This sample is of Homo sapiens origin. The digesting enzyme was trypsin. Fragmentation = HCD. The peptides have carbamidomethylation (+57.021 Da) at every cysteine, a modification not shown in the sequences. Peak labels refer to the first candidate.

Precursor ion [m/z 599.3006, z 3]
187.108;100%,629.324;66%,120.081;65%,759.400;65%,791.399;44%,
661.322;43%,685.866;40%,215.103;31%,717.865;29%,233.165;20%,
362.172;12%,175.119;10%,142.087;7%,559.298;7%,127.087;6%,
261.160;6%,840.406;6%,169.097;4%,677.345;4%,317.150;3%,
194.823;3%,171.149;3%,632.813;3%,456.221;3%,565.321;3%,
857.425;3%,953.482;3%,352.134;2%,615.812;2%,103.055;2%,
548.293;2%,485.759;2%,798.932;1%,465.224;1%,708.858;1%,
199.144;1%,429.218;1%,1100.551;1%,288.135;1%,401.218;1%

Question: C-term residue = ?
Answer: That is arginine (R).

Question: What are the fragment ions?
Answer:
mz,ion
175.12,y1
565.32,y4
857.43,y6
429.22,y6++
485.76,y7++
559.30,y8++
632.81,y9++
661.32,y10++
717.87,y11++
791.40,y12++
215.10,b2
362.17,b3
548.29,y4-NH3
840.41,y6-NH3
953.48,y7-NH3
1100.55,y8-NH3
629.32,y10-CH4SO++
685.87,y11-CH4SO++
708.86,y11-H2O++
759.40,y12-CH4SO++
187.11,a2
233.17,internal FL-CO
261.16,internal FL
352.13,internal GM[Oxidation]F
120.08,Imm-F

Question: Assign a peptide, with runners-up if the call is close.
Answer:
* DVFLGM[Oxidation]FLYEYARR	99%

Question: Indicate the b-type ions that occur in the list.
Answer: b2 and b3.

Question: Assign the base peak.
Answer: mz=187.108; ion=a2; description=the first 2 residues (DV), charge 1+, minus CO